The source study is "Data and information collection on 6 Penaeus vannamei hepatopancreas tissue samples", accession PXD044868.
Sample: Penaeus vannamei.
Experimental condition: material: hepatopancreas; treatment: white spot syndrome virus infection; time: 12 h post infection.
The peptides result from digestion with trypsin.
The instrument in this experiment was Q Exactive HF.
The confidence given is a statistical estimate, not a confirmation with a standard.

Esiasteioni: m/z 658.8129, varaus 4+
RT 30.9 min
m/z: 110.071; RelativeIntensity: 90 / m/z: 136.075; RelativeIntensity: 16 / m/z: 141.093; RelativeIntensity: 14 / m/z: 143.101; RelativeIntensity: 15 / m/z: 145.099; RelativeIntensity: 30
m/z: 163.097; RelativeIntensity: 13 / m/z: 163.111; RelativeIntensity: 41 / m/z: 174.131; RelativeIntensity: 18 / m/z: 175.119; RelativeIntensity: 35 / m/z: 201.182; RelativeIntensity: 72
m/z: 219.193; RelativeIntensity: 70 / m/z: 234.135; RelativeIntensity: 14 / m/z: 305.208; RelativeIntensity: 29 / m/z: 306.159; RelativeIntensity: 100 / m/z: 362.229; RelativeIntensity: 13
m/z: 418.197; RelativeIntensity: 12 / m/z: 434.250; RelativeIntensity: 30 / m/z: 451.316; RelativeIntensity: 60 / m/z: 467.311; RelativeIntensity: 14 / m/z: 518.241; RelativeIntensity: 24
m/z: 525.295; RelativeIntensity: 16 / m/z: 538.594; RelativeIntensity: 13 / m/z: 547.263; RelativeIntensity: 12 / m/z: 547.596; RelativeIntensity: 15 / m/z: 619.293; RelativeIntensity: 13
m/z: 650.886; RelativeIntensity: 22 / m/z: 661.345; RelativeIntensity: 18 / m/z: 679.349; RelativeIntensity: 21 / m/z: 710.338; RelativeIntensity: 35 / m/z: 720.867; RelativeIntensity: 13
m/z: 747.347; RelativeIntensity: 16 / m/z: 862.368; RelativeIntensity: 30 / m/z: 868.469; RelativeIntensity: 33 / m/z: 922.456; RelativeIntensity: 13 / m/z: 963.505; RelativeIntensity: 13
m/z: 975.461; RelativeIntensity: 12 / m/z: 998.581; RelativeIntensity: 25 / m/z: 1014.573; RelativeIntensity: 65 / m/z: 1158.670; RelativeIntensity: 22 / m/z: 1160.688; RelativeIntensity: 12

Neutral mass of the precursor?
2631.222 Da, found by subtracting 1.00728 from the m/z and multiplying the difference by 4.

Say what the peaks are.
110.071 is imm. H; 175.119 is y(1); 306.159 is y(2); 434.250 is b(1); 518.241 is y(4); 619.293 is y(5); 661.345 is b(4)-H2O; 679.349 is b(4); 710.338 is b(11)^2; 747.347 is y(6); 862.368 is y(7); 963.505 is b(7); 975.461 is y(8)

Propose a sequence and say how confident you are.
[iTRAQ8plex]-EGTSVGQHGFDHTLDQTPDMR 0.99

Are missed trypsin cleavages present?
The peptide contains none.

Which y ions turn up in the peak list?
y1, y2, y4, y5, y6, y7 and y8.

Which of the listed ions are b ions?
b1, b4, b7 and b11.

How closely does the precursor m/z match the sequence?
That is an error of -2.5 ppm, since the calculated m/z is 658.8145.